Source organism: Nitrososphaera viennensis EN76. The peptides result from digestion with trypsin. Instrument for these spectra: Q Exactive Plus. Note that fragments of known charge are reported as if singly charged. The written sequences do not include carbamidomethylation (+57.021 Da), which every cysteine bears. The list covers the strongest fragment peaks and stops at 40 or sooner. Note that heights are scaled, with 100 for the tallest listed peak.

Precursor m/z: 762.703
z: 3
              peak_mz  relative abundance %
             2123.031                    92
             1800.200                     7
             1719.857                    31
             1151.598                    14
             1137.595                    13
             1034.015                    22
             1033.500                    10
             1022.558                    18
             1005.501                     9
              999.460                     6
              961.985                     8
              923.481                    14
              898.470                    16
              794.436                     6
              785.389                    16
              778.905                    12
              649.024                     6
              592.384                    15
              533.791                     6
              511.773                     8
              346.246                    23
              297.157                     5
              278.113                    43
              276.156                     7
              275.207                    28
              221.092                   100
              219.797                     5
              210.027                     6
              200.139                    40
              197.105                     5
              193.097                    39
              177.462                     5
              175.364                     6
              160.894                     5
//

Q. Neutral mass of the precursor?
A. 2285.087 Da = 3 × (m/z − 1.00728).

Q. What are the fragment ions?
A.
275.207 y2 +KK
346.246 y3 +A
592.384 y5 +FV
794.436 y7 +SD
923.481 y8 +E
1022.558 y9 +V
511.773 y9++
1151.598 y10 +E
778.905 y14++
1719.857 y15 +Y
1033.500 y19++
2123.031 y20 +G
221.092 b2 +YG
278.113 b3 +G
193.097 a2
200.139 int AK

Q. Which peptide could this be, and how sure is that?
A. YGGSTTYGGYKEVESDFVAKK
Conf.: 99%
Alternative assignments: none

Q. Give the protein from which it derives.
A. tyrosine--tRNA ligase (tyrS, A0A060HNQ5), residues 295 to 315.

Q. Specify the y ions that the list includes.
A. y2, y3, y5, y7, y8, y9, y10, y14, y15, y19 and y20.

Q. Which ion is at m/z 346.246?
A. m/z 346.246 is due to y3, that is, the last 3 residues (AKK), charge 1+.

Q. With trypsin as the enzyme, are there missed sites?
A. No cut occurred after K11 and K20, so the count is 2.